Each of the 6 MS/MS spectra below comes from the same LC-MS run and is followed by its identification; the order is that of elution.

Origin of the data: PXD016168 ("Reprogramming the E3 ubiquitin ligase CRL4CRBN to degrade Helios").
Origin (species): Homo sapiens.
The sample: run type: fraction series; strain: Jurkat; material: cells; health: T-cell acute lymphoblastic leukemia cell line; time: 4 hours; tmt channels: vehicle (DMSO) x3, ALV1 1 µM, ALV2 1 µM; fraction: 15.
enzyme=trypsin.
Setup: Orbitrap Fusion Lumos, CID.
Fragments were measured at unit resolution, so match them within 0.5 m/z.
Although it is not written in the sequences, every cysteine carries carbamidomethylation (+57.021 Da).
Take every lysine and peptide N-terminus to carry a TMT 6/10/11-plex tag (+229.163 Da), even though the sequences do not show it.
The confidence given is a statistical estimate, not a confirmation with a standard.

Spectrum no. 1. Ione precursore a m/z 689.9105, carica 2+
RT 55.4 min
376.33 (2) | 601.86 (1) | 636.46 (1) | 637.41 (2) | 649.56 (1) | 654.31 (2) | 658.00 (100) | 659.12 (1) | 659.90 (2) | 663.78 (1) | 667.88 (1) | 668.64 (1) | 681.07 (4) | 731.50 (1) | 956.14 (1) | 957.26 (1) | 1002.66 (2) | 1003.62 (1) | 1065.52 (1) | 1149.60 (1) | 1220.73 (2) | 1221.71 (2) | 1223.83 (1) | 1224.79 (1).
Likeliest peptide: M[+15.9949]TGLNLQK
Conf.: 90%
Monoisotopic mass: 1377.8056 Da
Peak assignments: 681.07 parent-H2O^2

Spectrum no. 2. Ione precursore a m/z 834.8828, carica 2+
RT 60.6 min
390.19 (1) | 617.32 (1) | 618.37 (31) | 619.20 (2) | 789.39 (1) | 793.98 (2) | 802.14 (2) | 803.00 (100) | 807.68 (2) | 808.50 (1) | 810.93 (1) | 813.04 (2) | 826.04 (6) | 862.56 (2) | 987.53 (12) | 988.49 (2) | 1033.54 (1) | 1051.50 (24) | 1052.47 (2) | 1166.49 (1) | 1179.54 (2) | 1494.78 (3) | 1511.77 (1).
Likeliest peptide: CLDPSM[+15.9949]TEWER
Conf.: 99%
Monoisotopic mass: 1667.7486 Da
Peak assignments: 390.19 b1, 618.37 b3, 826.04 parent-H2O^2, 1051.50 y8, 1052.47 y8 isotope, 1179.54 b8, 1494.78 b10

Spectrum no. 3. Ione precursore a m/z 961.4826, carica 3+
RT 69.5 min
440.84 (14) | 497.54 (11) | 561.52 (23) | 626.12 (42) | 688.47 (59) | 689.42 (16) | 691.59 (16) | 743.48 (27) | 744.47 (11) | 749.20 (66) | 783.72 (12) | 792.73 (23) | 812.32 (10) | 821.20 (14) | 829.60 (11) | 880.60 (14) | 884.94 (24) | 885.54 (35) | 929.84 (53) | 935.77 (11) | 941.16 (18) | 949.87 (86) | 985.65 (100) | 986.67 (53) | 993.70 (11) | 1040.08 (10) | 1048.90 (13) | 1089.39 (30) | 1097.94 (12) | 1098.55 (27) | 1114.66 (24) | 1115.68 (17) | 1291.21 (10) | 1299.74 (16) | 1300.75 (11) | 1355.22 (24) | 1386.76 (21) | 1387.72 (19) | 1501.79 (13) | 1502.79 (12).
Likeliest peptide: NASIQHLQEMDSGQEPTVGSQIQR
Conf.: 99%
Monoisotopic mass: 2881.4191 Da
Peak assignments: 440.84 b6^2, 497.54 b7^2, 561.52 b8^2, 626.12 b9^2, 688.47 y6, 689.42 y6 isotope, 691.59 b10^2, 743.48 b5, 744.47 b5 isotope, 749.20 b11^2, 792.73 b12^2, 821.20 b13^2, 880.60 b6, 884.94 b14^2, 949.87 b15^2, 985.65 y9, 986.67 y9 isotope, 993.70 b7, 1048.90 b17^2, 1097.94 b18^2, 1114.66 y10, 1115.68 y10 isotope, 1299.74 y12, 1300.75 y12 isotope, 1386.76 y13, 1387.72 y13 isotope, 1501.79 y14, 1502.79 y14 isotope

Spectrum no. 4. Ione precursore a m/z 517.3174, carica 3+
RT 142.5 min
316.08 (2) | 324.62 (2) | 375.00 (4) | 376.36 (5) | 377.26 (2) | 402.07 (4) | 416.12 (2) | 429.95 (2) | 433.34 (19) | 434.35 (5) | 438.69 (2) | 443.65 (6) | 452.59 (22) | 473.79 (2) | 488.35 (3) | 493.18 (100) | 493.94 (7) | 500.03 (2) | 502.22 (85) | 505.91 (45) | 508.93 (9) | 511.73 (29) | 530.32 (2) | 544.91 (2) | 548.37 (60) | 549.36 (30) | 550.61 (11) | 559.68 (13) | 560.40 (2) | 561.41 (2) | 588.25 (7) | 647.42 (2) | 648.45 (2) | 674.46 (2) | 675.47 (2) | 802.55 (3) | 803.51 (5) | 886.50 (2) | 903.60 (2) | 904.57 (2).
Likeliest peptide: AFLLQTVDGK
Conf.: 99%
Monoisotopic mass: 1548.9281 Da
Peak assignments: 375.00 y5^2, 376.36 y1, 377.26 y1 isotope, 433.34 y2, 434.35 y2 isotope, 452.59 b6^2, 493.18 b7-H2O^2, 502.22 b7^2, 511.73 parent-H2O^3, 530.32 y3-H2O, 548.37 y3, 550.61 b8-H2O^2, 559.68 b8^2, 561.41 b3, 647.42 y4, 674.46 b4, 802.55 b5, 903.60 b6

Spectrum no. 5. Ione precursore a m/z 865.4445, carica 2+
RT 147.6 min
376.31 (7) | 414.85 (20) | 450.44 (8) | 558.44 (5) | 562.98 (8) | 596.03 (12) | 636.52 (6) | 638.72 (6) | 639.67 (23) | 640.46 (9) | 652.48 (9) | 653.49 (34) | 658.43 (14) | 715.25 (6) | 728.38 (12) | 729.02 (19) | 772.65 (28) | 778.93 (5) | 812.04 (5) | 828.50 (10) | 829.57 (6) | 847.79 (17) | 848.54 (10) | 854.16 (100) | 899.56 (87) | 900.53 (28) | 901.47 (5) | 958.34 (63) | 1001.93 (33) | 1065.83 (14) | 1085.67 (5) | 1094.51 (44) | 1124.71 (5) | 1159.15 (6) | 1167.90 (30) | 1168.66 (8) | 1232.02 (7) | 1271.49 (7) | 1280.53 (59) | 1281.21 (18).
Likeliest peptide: RLDASEGGGGTNPGGR
Conf.: 90%
Monoisotopic mass: 1728.8706 Da
Peak assignments: 658.43 y7, 715.25 y8, 772.65 b5, 958.34 y11

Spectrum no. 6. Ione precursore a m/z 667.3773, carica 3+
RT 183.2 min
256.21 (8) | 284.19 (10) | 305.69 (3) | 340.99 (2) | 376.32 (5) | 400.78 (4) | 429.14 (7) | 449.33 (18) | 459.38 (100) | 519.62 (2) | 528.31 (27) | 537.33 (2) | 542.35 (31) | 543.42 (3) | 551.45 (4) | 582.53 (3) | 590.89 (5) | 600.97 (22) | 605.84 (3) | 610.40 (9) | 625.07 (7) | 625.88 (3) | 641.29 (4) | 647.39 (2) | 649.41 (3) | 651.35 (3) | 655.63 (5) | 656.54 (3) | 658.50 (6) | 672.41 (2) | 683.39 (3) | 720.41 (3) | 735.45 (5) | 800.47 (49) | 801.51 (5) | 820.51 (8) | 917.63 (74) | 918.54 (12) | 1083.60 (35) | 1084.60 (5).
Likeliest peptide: ELAEQPWPPLPAGPLR
Conf.: 90%
Monoisotopic mass: 1999.1094 Da
Peak assignments: 305.69 y6^2, 449.33 b6^2, 459.38 y9^2, 542.35 b7^2, 590.89 b8^2, 600.97 y11^2, 610.40 y6, 672.41 b4, 720.41 y13-H2O^2, 735.45 b11-H2O^2, 800.47 b5, 801.51 b5 isotope, 820.51 y8, 917.63 y9, 918.54 y9 isotope, 1083.60 b7, 1084.60 b7 isotope